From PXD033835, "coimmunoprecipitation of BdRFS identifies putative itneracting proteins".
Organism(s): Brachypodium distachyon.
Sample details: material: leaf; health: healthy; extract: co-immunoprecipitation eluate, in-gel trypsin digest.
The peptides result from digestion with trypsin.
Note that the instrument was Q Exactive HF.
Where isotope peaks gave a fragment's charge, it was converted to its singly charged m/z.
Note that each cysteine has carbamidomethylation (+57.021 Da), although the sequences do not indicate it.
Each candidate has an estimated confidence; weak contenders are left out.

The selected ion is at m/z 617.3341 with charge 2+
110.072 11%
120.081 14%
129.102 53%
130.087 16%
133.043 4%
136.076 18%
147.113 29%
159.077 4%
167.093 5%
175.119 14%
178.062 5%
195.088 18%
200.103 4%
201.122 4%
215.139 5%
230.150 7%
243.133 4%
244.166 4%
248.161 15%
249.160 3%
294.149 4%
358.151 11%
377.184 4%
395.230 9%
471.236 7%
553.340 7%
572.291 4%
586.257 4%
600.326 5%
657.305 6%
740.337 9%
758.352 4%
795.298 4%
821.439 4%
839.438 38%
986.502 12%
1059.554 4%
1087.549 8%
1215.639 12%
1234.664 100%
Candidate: AQGRPLTDFTK (0.99)
PTMs: none
Formula: C54H88N16O17
Calculated monoisotopic mass: 1232.6513 Da
Matched intensity: 43%
Bonds covered: 5 of 10
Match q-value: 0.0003
Protein: Malic enzyme (LOC100844092, A0A0Q3FCD9)
Protein positions: 321-331
Species: Brachypodium distachyon
Neutral mass: 1232.654 Da
Residues whose order the peaks leave open: A1-Q2, G3-R4, P5-D8
Annotation:
129.102  y1-H2O
839.438  b8
147.113  y1
130.087  y1-NH3
248.161  y2
120.081  immonium F
986.502  b9
395.230  y3
1087.549  b10
230.150  y2-H2O
1059.554  a10
200.103  b2
821.439  y7